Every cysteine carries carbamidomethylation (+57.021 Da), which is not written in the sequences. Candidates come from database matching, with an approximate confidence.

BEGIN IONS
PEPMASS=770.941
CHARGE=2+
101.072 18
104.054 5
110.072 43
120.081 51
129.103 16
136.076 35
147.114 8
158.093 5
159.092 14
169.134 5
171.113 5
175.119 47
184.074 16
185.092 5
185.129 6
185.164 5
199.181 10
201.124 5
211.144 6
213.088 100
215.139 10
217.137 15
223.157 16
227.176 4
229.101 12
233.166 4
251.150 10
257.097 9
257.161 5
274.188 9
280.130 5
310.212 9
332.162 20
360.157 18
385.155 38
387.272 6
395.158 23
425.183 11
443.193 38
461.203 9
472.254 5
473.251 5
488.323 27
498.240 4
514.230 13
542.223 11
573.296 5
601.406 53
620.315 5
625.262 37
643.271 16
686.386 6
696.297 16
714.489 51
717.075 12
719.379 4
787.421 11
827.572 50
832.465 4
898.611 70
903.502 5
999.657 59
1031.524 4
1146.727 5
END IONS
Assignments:
101.072: immonium Q
120.081: immonium F
158.093: y1-NH3+
175.119: y1+
185.092: int(PD-CO)
185.129: int(AL)
199.181: int(LI-CO)
213.088: int(PD)
215.139: int(LT)
227.176: int(LI)
257.161: y2-NH3+
274.188: y2+
280.130: b3+
360.157: int(PDF)
387.272: y3+
395.158: b4+
461.203: int(PDFT)
488.323: y4+
514.230: a5+
542.223: b5+
601.406: y5+
625.262: b6-H2O+
643.271: b6+
696.297: b7-H2O+
714.489: y6+
827.572: y7+
898.611: y8+
999.657: y9+
1146.727: y10+
Hits:
1) [-17.0265]-QAPDFTALILTLVR (99%)
Molecular formula: C72H117N17O20
Bond coverage: 11 of 13
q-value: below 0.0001
Species: Neurospora crassa
Order not fixed by the main ion series: Q1-P3

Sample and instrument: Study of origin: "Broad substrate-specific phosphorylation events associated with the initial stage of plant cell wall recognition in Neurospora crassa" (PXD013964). The sample was sourced from Neurospora crassa. Conditions of this sample: strain: FGSC 2489; genotype: wild type; medium: Vogel's salts, pre-grown on 2% sucrose; treatment: cellobiose; dose: 0.5%; time: 2 minute. Digestion enzyme: trypsin. MS used: Q Exactive.